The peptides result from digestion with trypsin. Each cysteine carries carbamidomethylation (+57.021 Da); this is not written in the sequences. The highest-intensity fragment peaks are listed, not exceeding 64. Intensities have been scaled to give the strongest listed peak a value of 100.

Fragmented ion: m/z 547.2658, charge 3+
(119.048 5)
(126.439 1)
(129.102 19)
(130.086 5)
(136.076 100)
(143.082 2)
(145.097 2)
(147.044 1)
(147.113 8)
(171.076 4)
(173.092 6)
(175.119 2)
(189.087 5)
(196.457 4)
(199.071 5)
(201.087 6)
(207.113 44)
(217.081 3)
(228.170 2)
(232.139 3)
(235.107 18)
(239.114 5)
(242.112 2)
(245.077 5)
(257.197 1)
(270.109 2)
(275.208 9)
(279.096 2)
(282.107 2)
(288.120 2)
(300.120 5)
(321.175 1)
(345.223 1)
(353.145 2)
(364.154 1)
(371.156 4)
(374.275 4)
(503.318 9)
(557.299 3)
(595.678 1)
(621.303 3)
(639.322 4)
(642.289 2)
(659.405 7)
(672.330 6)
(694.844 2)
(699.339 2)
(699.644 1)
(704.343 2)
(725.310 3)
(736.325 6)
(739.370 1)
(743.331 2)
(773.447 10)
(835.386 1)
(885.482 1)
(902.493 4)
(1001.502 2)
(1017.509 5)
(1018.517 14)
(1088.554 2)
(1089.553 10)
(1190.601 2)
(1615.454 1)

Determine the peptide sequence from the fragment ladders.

The precursor at m/z 547.2658 with charge 3+ has a neutral mass of 1638.776 Da.

In the y series, reading runs from the C-terminus and begins at water plus a proton (19.018):
y1 147.113: +128.095 = K
y2 275.208: +128.095 = K
y3 374.275: +99.067 = V
y4 503.318: +129.043 = E
y(n) 659.405: +156.087 = a mass that would fit R, or G + V
y(n) 773.447: +114.042 = N
y(n) 902.493: +129.046 = E
y(n) 1017.509: +115.016 = D
y(n) 1088.554: +71.045 = A
Between the last y ion and the whole peptide (MH+): 551.23 = a gap, not read here

The b series is read from the N-terminus and starts from a proton (1.007):
b2 235.107: +234.100 = a mass that would fit A + Y, or F + S, or H + P
b3 364.154: +129.047 = E

Given the precursor mass, the b ion at 364.154 and the y ion at 1088.554 break bonds that are 188.08 apart: a mass that would fit S + T

The steps fix <gap 234.100>E<gap 188.08>ADEN<gap 156.087>EVKK, where a mass stands for residues that they leave open.

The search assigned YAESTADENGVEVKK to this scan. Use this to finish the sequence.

- YA: calculated 234.100, observed 234.100
- ST: calculated 188.080, observed 188.08
- GV: calculated 156.090, observed 156.087
Calculated mass 1638.774 Da; observed 1638.776 Da.

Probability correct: 99%
Fragment annotation: y1-18 at 129.102; y1-17 at 130.086; imm Y at 136.076; internal-TA-28 at 145.097; y1 at 147.113; internal-ST-18 at 171.076; internal-TA at 173.092; internal-ST at 189.087; internal-ES-18 at 199.071; internal-AE at 201.087; a2 at 207.113; internal-ES at 217.081; internal-VK at 228.170; b2 at 235.107; internal-DE at 245.077; y2-18 at 257.197; internal-AES-18 at 270.109; y2 at 275.208; internal-AES at 288.120; b3 at 364.154; y3 at 374.275; y4 at 503.318; y6 at 659.405; y7 at 773.447; y8 at 902.493; y9 at 1017.509; y10 at 1088.554
Looks chimeric with: THTTGSGTYDEM(ox)IGR [z=3] - y1 at 175.119; y2 at 232.139; b2 at 239.114; y3 at 345.223; y5 at 621.303; y6 at 736.325; b8 at 743.331